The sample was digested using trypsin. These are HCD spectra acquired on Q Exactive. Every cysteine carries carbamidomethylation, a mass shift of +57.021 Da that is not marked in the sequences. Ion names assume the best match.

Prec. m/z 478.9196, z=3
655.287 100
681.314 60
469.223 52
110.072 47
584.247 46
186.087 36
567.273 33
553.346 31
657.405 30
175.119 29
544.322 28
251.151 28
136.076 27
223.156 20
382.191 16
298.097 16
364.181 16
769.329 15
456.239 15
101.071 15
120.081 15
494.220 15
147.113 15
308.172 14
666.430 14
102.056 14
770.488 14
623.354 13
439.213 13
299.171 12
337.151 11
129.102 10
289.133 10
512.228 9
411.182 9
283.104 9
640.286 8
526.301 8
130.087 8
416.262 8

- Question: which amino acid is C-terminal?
  Lysine, i.e. K.

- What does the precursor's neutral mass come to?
  Computed: 1433.737 Da. Method: (m/z − 1.00728) × 3.

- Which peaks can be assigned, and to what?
  110.07 (immonium H) | 553.35 (y5) | 298.10 (b2) | 769.33 (b6) | 101.07 (immonium Q) | 494.22 (b4-H2O) | 147.11 (y1) | 308.17 (int. GLH) | 666.43 (y6) | 102.06 (immonium E) | 129.10 (y1-H2O) | 512.23 (b4) | 411.18 (b3) | 640.29 (b5) | 130.09 (y1-NH3)

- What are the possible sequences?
  HCLTQELGLHVK
Match confidence: good
Probable co-eluting peptide: HIMGQNVADYMR [z=3] - 175.12 (y1) | 251.15 (b2) | 382.19 (b3) | 439.21 (b4) | 469.22 (y3) | 567.27 (b5) | 584.25 (y4) | 655.29 (y5) | 681.31 (b6)